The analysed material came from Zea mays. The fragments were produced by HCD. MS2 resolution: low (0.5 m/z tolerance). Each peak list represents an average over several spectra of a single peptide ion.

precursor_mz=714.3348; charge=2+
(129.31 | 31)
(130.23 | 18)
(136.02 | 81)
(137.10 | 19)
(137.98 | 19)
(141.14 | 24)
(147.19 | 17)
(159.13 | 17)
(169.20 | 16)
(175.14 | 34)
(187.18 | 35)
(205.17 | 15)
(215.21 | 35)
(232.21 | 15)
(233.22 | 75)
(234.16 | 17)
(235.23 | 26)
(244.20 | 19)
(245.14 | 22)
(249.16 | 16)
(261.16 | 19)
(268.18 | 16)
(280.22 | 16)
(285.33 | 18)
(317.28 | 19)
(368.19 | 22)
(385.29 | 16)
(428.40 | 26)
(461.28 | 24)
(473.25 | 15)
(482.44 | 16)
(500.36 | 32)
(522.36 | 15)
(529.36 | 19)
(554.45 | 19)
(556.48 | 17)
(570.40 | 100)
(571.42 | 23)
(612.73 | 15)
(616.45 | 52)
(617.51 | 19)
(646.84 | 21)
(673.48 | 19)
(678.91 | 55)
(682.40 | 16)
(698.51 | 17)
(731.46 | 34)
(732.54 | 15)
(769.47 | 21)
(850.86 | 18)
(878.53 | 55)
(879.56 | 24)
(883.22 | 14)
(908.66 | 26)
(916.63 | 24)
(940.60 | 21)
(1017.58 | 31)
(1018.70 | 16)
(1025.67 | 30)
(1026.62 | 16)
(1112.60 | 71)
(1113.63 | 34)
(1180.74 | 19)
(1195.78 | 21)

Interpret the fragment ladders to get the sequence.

The precursor ion at m/z 714.3348 carries charge 2+, so its neutral mass is 1426.655 Da.

Start at 19.018 (water plus a proton) and follow the y series from the C-terminus:
y1 175.14: +156.12 = R
y2 232.21: +57.07 = G
y4 428.40: +196.19 = a gap that fits P + V (order open)
y5 529.36: +100.96 = T
y6 616.45: +87.09 = S
y7 731.46: +115.01 = D
y8 878.53: +147.07 = F
y9 1025.67: +147.14 = F
y10 1112.60: +86.93 = S
From the end of the y ladder to the whole peptide (MH+): 315.06 = a gap that fits E + W (order open)

What the steps support is [gap 315.06]SFFDST[gap 196.19]GR; they leave the rest open.

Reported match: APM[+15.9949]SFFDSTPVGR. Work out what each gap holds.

- APM[+15.9949]: calculated 315.125, observed 315.06
- PV: calculated 196.121, observed 196.19
Its calculated mass is 1426.655 Da, and the precursor gives 1426.655.

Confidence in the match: confident, 99%
Peaks accounted for: a2 = 141.14; b2 = 169.20; y1 = 175.14; y2-NH3 = 215.21; y2 = 232.21; b4-H2O = 385.29; y4 = 428.40; a5 = 522.36; y5 = 529.36; y6 = 616.45; y6+i = 617.51; y12(2+) = 678.91; y7 = 731.46; y7+i = 732.54; y8 = 878.53; y8+i = 879.56; y9 = 1025.67; y9+i = 1026.62; y10 = 1112.60; y10+i = 1113.63